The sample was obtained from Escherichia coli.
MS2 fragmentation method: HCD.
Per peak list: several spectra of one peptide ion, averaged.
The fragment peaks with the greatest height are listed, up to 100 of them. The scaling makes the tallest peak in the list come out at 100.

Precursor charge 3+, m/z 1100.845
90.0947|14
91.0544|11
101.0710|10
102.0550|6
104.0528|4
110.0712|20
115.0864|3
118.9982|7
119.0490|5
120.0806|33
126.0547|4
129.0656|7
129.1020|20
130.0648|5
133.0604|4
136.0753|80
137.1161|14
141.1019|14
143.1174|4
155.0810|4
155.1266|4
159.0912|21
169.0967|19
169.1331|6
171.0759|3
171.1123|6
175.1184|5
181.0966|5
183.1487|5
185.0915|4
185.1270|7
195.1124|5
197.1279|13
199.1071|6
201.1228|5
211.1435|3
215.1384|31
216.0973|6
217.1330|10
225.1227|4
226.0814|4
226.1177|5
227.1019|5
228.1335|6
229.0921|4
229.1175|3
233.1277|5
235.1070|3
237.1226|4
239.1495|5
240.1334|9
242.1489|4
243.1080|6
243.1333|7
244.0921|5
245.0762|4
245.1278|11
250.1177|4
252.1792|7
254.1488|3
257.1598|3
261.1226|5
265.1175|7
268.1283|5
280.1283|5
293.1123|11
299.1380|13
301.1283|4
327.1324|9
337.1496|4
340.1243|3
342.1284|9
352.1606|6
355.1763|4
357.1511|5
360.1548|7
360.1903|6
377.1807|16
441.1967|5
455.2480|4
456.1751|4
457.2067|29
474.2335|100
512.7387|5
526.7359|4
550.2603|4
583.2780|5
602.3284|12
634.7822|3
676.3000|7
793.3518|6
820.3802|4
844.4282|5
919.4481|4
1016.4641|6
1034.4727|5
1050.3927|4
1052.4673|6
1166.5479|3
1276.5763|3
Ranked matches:
1) EIPDEVHVDPYLCTYYYEINNQKPPFN (prob. 0.90)
Elemental formula: C152H214N34O47S
Explained intensity: 60%
Annotation:
- 133.0604: y1
- 280.1283: y2
- 377.1807: y3
- 474.2335: y4
- 602.3284: y5
- 844.4282: y7
- 243.1333: b2
- 820.3802: b7
- 919.4481: b8
- 1034.4727: b9
- 360.1548: y3-17
- 457.2067: y4-17
- 225.1227: b2-18
- 1016.4641: b9-18
- 1276.5763: b11-18
- 102.0550: a1
- 215.1384: a2
- 183.1487: int. IP-28
- 195.1124: int. PP
- 201.1228: int. EV-28
- 211.1435: int. IP
- 217.1330: int. PF-28
- 228.1335: int. IN
- 229.0921: int. NN
- 229.1175: int. EV
- 233.1277: int. PY-28
- 237.1226: int. TY-28
- 243.1080: int. NQ
- 245.0762: int. DE
- 245.1278: int. PF
- 257.1598: int. QK
- 261.1226: int. PY
- 265.1175: int. TY
- 293.1123: int. YE
- 299.1380: int. YY-28
- 327.1324: int. YY
- 342.1284: int. PDE
- 352.1606: int. HVD
- 357.1511: int. NNQ
- 441.1967: int. PDEV
- 456.1751: int. YYE
- 101.0710: imm(Q)
- 110.0712: imm(H)
- 120.0806: imm(F)
- 136.0753: imm(Y)